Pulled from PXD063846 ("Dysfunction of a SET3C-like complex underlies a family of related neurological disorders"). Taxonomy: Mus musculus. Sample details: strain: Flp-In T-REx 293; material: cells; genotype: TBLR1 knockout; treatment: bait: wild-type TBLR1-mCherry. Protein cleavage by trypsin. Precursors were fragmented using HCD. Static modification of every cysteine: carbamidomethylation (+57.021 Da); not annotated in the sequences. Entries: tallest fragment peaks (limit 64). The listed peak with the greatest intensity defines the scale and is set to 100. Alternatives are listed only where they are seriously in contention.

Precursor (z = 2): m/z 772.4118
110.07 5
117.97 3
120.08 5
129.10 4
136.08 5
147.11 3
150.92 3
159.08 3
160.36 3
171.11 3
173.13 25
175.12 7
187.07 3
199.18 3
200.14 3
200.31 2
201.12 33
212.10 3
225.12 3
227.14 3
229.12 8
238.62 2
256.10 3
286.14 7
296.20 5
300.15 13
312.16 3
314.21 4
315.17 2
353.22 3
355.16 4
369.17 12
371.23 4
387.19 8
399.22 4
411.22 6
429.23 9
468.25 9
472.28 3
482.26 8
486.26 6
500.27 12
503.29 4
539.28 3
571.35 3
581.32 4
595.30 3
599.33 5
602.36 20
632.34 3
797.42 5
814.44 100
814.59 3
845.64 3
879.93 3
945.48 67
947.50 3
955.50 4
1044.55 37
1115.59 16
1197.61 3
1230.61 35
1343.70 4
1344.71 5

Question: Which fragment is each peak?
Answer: 175.12 is y1; 503.29 is y4; 602.36 is y5; 814.44 is y7; 945.48 is y8; 1044.55 is y9; 1115.59 is y10; 1230.61 is y11; 1343.70 is y12; 201.12 is b2; 314.21 is b3; 429.23 is b4; 500.27 is b5; 599.33 is b6; 797.42 is y7-NH3; 296.20 is b3-H2O; 411.22 is b4-H2O; 482.26 is b5-H2O; 581.32 is b6-H2O; 173.13 is a2; 472.28 is a5; 571.35 is a6; 159.08 is int. DA-CO; 171.11 is int. AV; 187.07 is int. DA; 229.12 is int. ID; 286.14 is int. DAV; 300.15 is int. IDA; 312.16 is int. PDV; 399.22 is int. IDAV; 539.28 is int. PDVVQ; 1344.71 is y12 iso1

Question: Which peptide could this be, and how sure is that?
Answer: SLIDAVMPDVVQTR
P(correct): 99%

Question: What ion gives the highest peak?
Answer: At m/z 814.44 the ion is y7, which denotes the last 7 residues (PDVVQTR), charge 1+.

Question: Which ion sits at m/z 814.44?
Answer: You are looking at y7 at m/z 814.44, which corresponds to the last 7 residues (PDVVQTR), charge 1+.

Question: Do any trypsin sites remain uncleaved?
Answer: None were missed.